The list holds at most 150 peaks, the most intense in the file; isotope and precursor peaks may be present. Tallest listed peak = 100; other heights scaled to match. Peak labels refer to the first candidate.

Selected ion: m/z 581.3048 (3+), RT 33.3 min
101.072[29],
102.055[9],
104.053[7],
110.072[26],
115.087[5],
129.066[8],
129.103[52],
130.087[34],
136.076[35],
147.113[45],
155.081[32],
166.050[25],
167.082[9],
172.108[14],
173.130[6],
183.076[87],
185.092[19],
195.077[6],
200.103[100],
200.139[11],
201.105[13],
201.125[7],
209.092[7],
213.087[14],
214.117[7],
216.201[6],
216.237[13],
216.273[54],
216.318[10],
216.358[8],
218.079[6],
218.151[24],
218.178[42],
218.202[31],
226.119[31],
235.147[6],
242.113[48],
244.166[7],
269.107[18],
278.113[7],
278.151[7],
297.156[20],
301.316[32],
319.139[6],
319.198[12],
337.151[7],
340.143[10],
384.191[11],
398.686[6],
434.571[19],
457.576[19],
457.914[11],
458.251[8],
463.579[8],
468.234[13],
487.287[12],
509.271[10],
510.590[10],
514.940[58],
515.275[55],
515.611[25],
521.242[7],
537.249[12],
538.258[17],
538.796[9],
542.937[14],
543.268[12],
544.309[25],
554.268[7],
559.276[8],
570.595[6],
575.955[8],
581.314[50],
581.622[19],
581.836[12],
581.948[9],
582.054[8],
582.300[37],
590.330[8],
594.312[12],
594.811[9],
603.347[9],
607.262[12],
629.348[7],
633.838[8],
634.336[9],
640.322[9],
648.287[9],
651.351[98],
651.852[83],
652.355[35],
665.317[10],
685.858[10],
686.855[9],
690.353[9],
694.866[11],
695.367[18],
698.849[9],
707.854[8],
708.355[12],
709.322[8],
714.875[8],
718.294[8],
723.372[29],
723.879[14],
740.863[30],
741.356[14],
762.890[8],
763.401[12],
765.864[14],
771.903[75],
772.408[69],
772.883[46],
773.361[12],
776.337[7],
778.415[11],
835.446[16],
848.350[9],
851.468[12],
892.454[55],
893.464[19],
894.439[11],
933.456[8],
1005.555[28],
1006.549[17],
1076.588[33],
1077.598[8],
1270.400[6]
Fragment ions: immonium Q 101.072, immonium H 110.072, y1-18 129.103, y1-17 130.087, y1 147.113, internal PG 155.081, internal SP-18 167.082, a2 172.108, b2-17 183.076, internal SP 185.092, b2 200.103, y2-18 200.139, b2 isotope 201.105, y2-17 201.125, y2 218.151, internal QP 226.119, internal PGS 242.113, b3 297.156, y3 319.198, b4-17 337.151, y5 487.287, y17^3 514.940, y17^3 isotope 515.275, y17^3 2nd isotope 515.611, b6-17 521.242, b6 538.258, y12^2 538.796, y6 544.309, y13-17^2 594.312, y13-17^2 isotope 594.811, y14^2 651.351, y14^2 isotope 651.852, y14^2 2nd isotope 652.355, y15-18^2 685.858, y15^2 694.866, y15^2 isotope 695.367, y16-17^2 714.875, y16^2 723.372, y16^2 isotope 723.879, b17^2 762.890, y17-17^2 763.401, y17^2 771.903, y17^2 isotope 772.408, y8 778.415, y9 835.446, y10 892.454, y10 isotope 893.464, y11 1005.555, y12 1076.588, y12 isotope 1077.598
Proposed sequence: AQPGSPQALGGPHGPATAK
Assignment confidence: 99%
Runners-up: n/a
Molecular formula: C75H120N24O24
Monoisotopic mass: 1740.8907 Da
Mass error: +1.1 ppm
Share of listed intensity explained: 59%
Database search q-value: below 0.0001
Protein match: Caskin-1 (Caskin1, Q6P9K8)
Residues: 787-805
Order taken from the database: A1-Q2, P12-H13, P15-A16

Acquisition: Biological source: Mus musculus. Recorded for this sample: strain: C57BL/10J; extract: SDS lysate, MED FASP LysC and trypsin digest. The digest was prepared with trypsin. Fragmentation: HCD; instrument: Q Exactive HF.